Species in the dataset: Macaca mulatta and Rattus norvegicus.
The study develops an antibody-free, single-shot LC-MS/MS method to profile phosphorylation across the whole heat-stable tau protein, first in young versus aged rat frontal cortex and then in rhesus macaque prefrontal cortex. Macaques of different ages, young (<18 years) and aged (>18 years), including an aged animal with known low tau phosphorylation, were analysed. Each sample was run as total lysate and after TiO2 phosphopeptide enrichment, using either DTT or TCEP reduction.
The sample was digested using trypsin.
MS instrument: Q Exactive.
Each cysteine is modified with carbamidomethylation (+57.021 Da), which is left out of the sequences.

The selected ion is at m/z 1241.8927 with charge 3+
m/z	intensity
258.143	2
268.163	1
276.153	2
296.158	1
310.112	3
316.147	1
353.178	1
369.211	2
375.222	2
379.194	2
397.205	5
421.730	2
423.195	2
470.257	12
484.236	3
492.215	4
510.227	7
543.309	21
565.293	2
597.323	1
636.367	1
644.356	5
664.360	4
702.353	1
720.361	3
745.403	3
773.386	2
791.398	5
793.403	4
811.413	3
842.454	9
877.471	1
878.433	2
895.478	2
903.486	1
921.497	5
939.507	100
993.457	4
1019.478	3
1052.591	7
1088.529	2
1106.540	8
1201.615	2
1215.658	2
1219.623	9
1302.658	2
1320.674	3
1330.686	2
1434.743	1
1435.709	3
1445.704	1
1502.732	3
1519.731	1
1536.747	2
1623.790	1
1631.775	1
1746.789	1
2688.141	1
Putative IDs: {"GHDLSPLASDILTNTS[Phospho]GSMDEGDDYLPPTTPAVEK": "40%", "GHDLSPLASDILTNTSGS[Phospho]MDEGDDYLPPTTPAVEK": "30%", "GHDLSPLASDILTNT[Phospho]SGSMDEGDDYLPPTTPAVEK": "20%"}
Protein: Microtubule-associated protein 2 (Map2, P15146)
Location: 724-758
Ions assigned, assuming the first:
m/z 276.153: y2
m/z 375.222: y3
m/z 543.309: y5
m/z 644.356: y6
m/z 745.403: y7
m/z 842.454: y8
m/z 421.730: y8++
m/z 939.507: y9
m/z 470.257: y9++
m/z 1052.591: y10
m/z 1215.658: y11
m/z 1330.686: y12
m/z 1445.704: y13
m/z 1502.732: y14
m/z 1631.775: y15
m/z 1746.789: y16
m/z 310.112: b3
m/z 423.195: b4
m/z 510.227: b5
m/z 720.361: b7
m/z 791.398: b8
m/z 878.433: b9
m/z 993.457: b10
m/z 1106.540: b11
m/z 1219.623: b12
m/z 1320.674: b13
m/z 258.143: y2-H2O
m/z 921.497: y9-H2O
m/z 492.215: b5-H2O
m/z 702.353: b7-H2O
m/z 773.386: b8-H2O
m/z 1088.529: b11-H2O
m/z 1201.615: b12-H2O
m/z 1302.658: b13-H2O
m/z 268.163: int PAV
m/z 296.158: int PPT
m/z 316.147: int DLS
m/z 369.211: int SPLA
m/z 397.205: int PPTT
m/z 484.236: int PLASD
m/z 565.293: int PPTTPA
m/z 597.323: int PLASDI